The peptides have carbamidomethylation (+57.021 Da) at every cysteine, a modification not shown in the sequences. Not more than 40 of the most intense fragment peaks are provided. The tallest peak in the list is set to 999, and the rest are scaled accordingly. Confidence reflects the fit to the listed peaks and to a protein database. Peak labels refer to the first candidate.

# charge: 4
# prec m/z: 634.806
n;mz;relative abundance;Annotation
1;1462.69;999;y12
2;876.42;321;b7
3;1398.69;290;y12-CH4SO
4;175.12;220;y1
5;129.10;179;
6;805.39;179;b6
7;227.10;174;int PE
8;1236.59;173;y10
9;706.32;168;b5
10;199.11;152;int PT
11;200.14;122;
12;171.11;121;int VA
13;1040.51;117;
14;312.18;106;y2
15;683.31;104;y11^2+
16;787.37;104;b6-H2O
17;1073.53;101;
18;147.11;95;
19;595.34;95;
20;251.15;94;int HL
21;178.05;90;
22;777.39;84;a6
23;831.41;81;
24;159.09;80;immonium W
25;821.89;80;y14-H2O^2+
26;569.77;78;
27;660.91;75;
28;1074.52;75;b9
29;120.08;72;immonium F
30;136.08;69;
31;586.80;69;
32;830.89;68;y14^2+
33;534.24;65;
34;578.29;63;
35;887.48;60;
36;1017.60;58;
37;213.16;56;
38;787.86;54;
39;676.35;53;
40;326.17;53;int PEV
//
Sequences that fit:
  KFDEWVAPTPEVADM(ox)QNHLHR, 99%
Chemical formula: C112H166N32O34S; Monoisotopic mass: 2535.1965 Da; Share of listed intensity explained: 70%; Bonds covered: 8 of 20; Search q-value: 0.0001; Protein's organism: Mus musculus; Measured neutral mass: 2535.195 Da

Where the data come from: Biological source: Mus musculus. Protein digestion was performed with trypsin. Instrument = Orbitrap Fusion Lumos. Charge deconvolution was applied to those fragments whose charge was readable.